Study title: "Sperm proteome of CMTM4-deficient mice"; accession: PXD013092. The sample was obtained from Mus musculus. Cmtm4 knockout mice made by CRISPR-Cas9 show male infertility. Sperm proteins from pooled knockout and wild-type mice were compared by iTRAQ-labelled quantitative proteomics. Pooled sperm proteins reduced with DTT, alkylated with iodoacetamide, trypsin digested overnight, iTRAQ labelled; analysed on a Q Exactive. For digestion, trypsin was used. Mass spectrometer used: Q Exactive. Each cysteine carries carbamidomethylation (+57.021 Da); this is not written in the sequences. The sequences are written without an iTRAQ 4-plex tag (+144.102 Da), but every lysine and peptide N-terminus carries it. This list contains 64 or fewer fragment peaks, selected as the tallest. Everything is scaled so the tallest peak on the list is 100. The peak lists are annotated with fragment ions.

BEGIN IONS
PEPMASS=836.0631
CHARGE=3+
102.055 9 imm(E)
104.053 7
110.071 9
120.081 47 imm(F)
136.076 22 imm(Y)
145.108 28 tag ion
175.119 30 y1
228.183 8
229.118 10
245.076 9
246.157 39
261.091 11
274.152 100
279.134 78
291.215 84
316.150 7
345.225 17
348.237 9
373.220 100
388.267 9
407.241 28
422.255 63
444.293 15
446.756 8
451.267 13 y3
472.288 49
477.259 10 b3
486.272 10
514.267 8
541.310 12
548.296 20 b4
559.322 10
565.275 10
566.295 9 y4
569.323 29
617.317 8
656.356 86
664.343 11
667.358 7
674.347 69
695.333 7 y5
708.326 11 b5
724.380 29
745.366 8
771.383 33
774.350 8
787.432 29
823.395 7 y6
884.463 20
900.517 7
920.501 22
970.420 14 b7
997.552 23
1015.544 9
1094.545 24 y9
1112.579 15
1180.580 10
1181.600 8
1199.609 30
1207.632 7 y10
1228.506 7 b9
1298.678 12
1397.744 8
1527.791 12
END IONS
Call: NAFACFDEEAIGTIQEDYLR - very high
Modifications: only the fixed ones
Error: +2.8 ppm
Share of listed intensity explained: 18%
Bond coverage: 12 of 19
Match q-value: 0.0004
Measured neutral mass: 2505.167 Da
Order taken from the database: N1-F3, F6-D7, G12-I14, Y18-L19